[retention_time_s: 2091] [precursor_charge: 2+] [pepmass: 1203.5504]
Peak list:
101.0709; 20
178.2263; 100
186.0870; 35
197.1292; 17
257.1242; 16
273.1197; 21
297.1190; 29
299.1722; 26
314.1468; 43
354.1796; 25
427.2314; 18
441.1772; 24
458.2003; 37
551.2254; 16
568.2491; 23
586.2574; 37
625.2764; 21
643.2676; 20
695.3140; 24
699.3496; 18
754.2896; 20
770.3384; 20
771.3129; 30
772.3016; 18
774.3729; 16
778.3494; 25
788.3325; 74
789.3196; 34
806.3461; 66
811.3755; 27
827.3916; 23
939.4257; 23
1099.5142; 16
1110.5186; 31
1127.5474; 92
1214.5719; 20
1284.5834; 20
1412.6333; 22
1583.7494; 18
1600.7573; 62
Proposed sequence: SGQGQQGYPSTTSPQQSGQGQQLG
Match confidence: very likely
Mods: none; Elemental formula: C97H152N32O40; Monoisotopic mass: 2405.0844 Da; Precursor mass error: +0.8 ppm; Explained intensity: 64%; Backbone bonds with an ion: 7 of 23; Neutral mass: 2405.086 Da
Labelled peaks: 101.0709 [imm(Q)]; 186.0870 [internal-GQ]; 257.1242 [internal-QQ]; 273.1197 [b3]; 299.1722 [y3-H2O]; 314.1468 [internal-QGQ]; 354.1796 [internal-PQQ]; 427.2314 [y4-H2O]; 441.1772 [b5-NH3]; 458.2003 [b5]; 568.2491 [b6-H2O]; 586.2574 [b6]; 625.2764 [b7-H2O]; 774.3729 [y8]; 778.3494 [a8]; 788.3325 [b8-H2O]; 789.3196 [b8-NH3]; 806.3461 [b8]; 1110.5186 [y11-NH3]; 1127.5474 [y11]; 1214.5719 [y12]; 1583.7494 [y16-NH3]; 1600.7573 [y16]

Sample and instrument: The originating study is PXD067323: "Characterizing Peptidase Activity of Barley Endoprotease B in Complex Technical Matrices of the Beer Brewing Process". Organisms in this study: Hordeum vulgare subsp. vulgare and Komagataella phaffii. Digestion protocol: none (no protease). Precursors were fragmented using HCD; instrument: Orbitrap Fusion Lumos.